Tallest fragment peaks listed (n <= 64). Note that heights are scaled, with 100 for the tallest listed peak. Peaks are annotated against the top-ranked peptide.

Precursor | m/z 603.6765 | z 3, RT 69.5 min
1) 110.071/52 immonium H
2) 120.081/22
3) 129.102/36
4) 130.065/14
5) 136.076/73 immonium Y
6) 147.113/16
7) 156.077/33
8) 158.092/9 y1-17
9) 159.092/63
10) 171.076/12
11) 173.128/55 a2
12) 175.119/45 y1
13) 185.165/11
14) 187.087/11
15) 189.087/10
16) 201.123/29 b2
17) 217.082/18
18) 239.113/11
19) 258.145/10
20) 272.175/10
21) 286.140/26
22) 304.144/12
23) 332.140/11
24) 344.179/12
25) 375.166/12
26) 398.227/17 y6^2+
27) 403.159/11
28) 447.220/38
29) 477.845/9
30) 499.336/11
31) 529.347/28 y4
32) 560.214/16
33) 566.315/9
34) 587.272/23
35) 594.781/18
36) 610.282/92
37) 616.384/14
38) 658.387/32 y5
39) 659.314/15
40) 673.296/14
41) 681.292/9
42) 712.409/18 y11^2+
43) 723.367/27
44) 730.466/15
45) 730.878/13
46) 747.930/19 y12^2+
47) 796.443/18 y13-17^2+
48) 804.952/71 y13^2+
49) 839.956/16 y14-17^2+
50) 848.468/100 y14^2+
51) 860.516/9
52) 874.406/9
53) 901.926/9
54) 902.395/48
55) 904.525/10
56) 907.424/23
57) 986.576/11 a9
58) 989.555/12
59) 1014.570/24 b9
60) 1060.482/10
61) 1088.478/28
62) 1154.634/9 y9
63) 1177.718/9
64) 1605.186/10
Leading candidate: LSNAIRPYVHELQLR - 0.99
Modifications: none | Molecular formula: C81H133N25O22 | Calculated mass: 1808.0057 Da | Bond coverage: 9 of 14 | Source protein: Uncharacterized protein (A0A0F7SVB6) | Organism: Phaffia rhodozyma | Order taken from the database: I5-R6, P7-V9, L12-L14

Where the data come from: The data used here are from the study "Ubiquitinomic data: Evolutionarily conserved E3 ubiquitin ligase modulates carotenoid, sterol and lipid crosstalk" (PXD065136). Organism(s): Phaffia rhodozyma. Recorded for this sample: strain: CBS 6938; material: cells; time: 12 h culture; extract: K-ε-GG ubiquitin remnant peptide enrichment. Protease: trypsin. Note that the data were acquired on Q Exactive HF-X with HCD fragmentation.